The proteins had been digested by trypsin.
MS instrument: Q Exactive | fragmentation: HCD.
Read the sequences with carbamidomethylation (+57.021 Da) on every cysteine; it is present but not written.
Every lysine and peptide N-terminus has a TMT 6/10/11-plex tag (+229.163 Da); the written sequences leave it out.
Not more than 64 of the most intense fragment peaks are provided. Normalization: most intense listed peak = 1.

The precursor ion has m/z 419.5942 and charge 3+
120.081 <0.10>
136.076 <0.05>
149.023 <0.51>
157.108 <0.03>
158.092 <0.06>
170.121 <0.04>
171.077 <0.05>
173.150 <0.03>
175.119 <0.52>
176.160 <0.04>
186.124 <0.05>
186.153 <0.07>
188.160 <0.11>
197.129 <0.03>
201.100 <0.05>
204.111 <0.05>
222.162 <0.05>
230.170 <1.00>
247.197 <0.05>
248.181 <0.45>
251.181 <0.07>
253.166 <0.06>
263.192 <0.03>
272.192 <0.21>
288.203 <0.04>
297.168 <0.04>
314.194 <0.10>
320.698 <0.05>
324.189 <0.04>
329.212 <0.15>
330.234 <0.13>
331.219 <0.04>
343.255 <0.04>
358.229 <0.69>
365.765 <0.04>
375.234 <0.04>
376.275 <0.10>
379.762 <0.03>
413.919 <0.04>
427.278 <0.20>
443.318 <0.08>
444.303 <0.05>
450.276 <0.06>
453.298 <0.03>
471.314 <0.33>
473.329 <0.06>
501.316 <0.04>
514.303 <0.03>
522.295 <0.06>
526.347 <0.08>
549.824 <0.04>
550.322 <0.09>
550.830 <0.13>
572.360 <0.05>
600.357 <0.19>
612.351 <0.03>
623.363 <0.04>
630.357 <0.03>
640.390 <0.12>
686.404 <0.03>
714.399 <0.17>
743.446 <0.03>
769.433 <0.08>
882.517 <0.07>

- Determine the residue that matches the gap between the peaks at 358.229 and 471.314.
  Here the gap is 113.085, a match for leucine or isoleucine (L/I) with its residue mass of 113.084.

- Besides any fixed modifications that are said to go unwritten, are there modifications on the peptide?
  No modification to report.

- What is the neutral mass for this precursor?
  The expression (m/z − 1.00728) × 3 evaluates to 1255.761 Da.

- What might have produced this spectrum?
  QIENVLRR
Probability correct: 99%

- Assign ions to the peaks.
  y1-H2O (157.108), y1-NH3 (158.092), y1 (175.119), tag ion (230.170), y4++ (272.192), y2-NH3 (314.194), y5-NH3++ (320.698), y5++ (329.212), a1 (330.234), y2 (331.219), b1 (358.229), precursor-NH3+++ (413.919), y3-NH3 (427.278), a2 (443.318), y3 (444.303), y7++ (450.276), b2-H2O (453.298), b2 (471.314), y4-NH3 (526.347), a3 (572.360), b3 (600.357), y5-NH3 (640.390), a4 (686.404), b4 (714.399), y6-NH3 (769.433), y7-NH3 (882.517)

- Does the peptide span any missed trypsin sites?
  It contains 1, located after R7.

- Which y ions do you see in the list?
  y1, y2, y3, y4, y5 and y7.